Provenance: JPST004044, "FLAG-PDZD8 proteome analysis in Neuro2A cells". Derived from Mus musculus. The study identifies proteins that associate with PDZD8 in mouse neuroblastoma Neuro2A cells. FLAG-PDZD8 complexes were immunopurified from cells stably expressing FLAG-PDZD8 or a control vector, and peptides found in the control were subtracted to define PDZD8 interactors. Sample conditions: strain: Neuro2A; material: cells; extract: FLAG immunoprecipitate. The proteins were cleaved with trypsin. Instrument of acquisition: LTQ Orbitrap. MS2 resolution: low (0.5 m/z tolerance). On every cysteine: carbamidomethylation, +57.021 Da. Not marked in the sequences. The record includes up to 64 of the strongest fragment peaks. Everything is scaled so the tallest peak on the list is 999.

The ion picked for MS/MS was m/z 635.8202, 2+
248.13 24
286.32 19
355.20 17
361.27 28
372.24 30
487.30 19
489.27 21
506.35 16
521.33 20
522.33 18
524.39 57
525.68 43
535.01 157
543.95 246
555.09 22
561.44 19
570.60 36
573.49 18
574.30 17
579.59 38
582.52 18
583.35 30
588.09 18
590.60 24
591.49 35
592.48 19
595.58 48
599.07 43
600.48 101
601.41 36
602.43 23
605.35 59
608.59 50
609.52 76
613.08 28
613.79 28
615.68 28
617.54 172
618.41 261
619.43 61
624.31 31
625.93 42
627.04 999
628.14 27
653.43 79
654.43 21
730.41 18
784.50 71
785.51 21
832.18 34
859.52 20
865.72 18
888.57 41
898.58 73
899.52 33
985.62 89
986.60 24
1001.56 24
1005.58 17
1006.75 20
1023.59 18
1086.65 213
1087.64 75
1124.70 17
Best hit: LATSNMEYLTK [0.99]
Mods: none | Precursor mass error: -1.3 ppm | Backbone bonds with an ion: 8 of 10 | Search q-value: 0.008 | Protein: PDZ domain-containing protein 8 (Pdzd8, B9EJ80) | Residues: 737-747 | Taxon: Mus musculus
Annotation:
248.13 24 y2
286.32 19 b3
355.20 17 none
361.27 28 y3
372.24 30 none
487.30 19 none
489.27 21 none
506.35 16 none
521.33 20 none
522.33 18 none
524.39 57 y4
525.68 43 none
535.01 157 y9-H2O++
543.95 246 y9++
555.09 22 none
561.44 19 none
570.60 36 none
573.49 18 none
574.30 17 none
579.59 38 none
582.52 18 none
583.35 30 none
588.09 18 none
590.60 24 none
591.49 35 none
592.48 19 none
595.58 48 none
599.07 43 none
600.48 101 b6-H2O
601.41 36 none
602.43 23 none
605.35 59 none
608.59 50 none
609.52 76 none
613.08 28 none
613.79 28 none
615.68 28 none
617.54 172 none
618.41 261 b6
619.43 61 b6 isotope
624.31 31 none
625.93 42 none
627.04 999 precursor-H2O++
628.14 27 none
653.43 79 y5
654.43 21 y5 isotope
730.41 18 none
784.50 71 y6
785.51 21 y6 isotope
832.18 34 none
859.52 20 none
865.72 18 none
888.57 41 none
898.58 73 y7
899.52 33 y7 isotope
985.62 89 y8
986.60 24 y8 isotope
1001.56 24 none
1005.58 17 b9-H2O
1006.75 20 none
1023.59 18 b9
1086.65 213 y9
1087.64 75 y9 isotope
1124.70 17 none